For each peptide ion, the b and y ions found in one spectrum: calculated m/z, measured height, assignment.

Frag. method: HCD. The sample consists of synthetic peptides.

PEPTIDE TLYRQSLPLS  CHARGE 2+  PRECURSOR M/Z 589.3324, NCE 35
215.1390	149	b2
219.1339	121	y2
316.1867	519	y3
375.2007	32	b6(2+)
378.2024	10	b3
429.2708	17	y4
431.7427	26	b7(2+)
480.2691	16	b8(2+)
482.2665	32	y8(2+)
534.3035	158	b4
536.8111	12	b9(2+)
644.3614	9	y6
662.3621	58	b5
749.3940	443	b6
800.4625	78	y7
862.4781	999	b7
959.5309	11	b8
963.5258	750	y8
1072.6150	10	b9
1076.6099	11	y9

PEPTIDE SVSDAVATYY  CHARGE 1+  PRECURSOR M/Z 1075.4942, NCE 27
182.0812	30	y1
187.1077	120	b2
274.1397	59	b3
345.1445	495	y2
389.1667	267	b4
446.1922	165	y3
460.2038	999	b5
517.2293	117	y4
559.2722	856	b6
616.2977	123	y5
630.3093	386	b7
731.3570	398	b8

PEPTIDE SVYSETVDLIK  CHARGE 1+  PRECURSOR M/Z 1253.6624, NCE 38
147.1128	576	y1
187.1077	999	b2
260.1969	564	y2
350.1711	824	b3
488.3079	553	y4
667.2933	273	b6

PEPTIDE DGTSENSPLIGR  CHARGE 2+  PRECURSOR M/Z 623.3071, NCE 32
173.0557	123	b2
175.1190	129	y1
232.1404	887	y2
274.1034	202	b3
345.2245	209	y3
361.1354	44	b4
458.3085	71	y4
486.7591	22	y9(2+)
490.1780	54	b5
555.3613	968	y5
642.3933	688	y6
691.2529	55	b7
756.4363	999	y7
885.4789	600	y8
901.3898	31	b9
972.5109	673	y9
1073.5586	46	y10
1130.5801	42	y11

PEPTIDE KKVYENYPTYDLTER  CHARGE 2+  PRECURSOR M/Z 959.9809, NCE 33
175.1190	247	y1
257.1972	284	b2
304.1616	33	y2
356.2656	320	b3
405.2092	75	y3
497.7456	22	y8(2+)
518.2933	501	y4
519.3289	122	b4
562.2928	13	b9(2+)
633.3203	79	y5
648.3715	115	b5
701.3379	20	b11(2+)
762.4145	82	b6
796.3835	51	y6
895.9334	154	y14(2+)
897.4312	93	y7
925.4778	171	b7
994.4840	999	y8
1157.5474	266	y9
1271.5902	267	y10
1400.6328	165	y11
1401.6685	66	b11
1563.6962	110	y12
1662.7646	24	y13